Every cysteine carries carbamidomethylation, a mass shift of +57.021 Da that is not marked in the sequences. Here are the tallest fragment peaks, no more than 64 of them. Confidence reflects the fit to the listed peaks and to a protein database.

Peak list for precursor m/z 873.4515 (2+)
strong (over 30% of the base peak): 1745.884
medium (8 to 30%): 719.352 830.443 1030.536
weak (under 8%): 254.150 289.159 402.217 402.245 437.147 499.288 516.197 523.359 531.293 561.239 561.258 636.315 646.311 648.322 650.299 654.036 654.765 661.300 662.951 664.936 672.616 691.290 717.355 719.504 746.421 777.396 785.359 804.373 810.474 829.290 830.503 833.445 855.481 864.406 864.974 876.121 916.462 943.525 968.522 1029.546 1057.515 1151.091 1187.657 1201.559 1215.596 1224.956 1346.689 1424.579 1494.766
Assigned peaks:
- 289.159: y2 +NR
- 402.245: y3 +I
- 531.293: y4 +E
- 646.311: y5 +D
- 717.355: y6 +A
- 830.443: y7 +L
- 943.525: y8 +L
- 254.150: b3 +GPV
- 561.258: b5 +FC
- 916.462: b8 +ELL
- 1029.546: b9 +L
- 1215.596: b11 +AD
- 785.359: b7-H2O
- 1745.884: parent
- 437.147: internal-FCE
Hits:
1. GPVFCELLLADEINR, very high
Mods: only the fixed ones
Elemental formula: C77H124N20O24S
Calculated mass: 1744.8818 Da
Intensity explained: 60%
Backbone bonds with an ion: 9 of 14
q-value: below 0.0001
Precursor neutral mass: 1744.888 Da
Order not fixed by the main ion series: G1-V3, F4-C5, E6-L7, N14-R15

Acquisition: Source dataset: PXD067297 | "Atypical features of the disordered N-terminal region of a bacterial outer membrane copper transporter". The analysed material came from Caulobacter vibrioides NA1000. Conditions of this sample: strain: NA1000; medium: PYE. Digested with trypsin. Instrument used: timsTOF Pro.